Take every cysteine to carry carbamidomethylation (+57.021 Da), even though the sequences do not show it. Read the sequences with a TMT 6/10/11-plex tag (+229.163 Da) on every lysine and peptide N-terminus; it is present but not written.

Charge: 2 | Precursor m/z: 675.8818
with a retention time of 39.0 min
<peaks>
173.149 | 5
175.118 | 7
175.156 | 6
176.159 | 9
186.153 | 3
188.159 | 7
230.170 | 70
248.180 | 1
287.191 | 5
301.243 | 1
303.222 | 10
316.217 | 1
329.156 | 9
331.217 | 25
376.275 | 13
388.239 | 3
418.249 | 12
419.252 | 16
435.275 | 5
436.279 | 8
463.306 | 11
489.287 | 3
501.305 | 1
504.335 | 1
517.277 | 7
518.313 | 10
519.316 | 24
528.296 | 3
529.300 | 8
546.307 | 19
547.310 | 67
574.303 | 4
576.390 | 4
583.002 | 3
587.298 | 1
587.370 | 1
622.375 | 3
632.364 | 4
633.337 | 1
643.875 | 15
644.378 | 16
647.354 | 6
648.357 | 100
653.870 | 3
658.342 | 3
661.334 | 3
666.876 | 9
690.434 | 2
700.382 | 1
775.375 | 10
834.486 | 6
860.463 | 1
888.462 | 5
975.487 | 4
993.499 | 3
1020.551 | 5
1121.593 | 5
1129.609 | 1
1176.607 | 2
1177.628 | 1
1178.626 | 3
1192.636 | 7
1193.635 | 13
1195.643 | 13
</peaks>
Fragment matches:
mz,ion
376.275,y1 +K
463.306,y2 +S
576.390,y3 +L
690.434,y4 +N
834.486,y6 +GS
1020.551,y8 +GE
331.217,b1 +T
388.239,b2 +G
517.277,b3 +E
574.303,b4 +G
661.334,b5 +S
775.375,b6 +N
888.462,b7 +L
975.487,b8 +S
303.222,a1
489.287,a3
546.307,a4
633.337,a5
860.463,a7
666.876,precursor-H2O^2+
230.170,tag ion
Sequence: TGEGSNLSK (firm)
Modifications: only the fixed ones | Formula: C51[13C]8H101N13[15N]2O20 | Bond coverage: 8 of 8 | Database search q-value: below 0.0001 | Source protein: Bromodomain PHD finger transcription factor (Bptf, A2A654) | Residues: 1678-1686 | Measured neutral mass: 1349.749 Da

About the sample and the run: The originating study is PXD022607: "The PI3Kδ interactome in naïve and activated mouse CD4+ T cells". This sample is of Mus musculus origin. Sample conditions: material: CD4+ T cell blasts; extract: streptavidin affinity purification; mixed: p110δ-AviTag vs control pull-down, unstimulated vs TCR-stimulated. Peptides were generated by digestion with trypsin. The instrument was Q Exactive Plus, and the fragmentation method was HCD.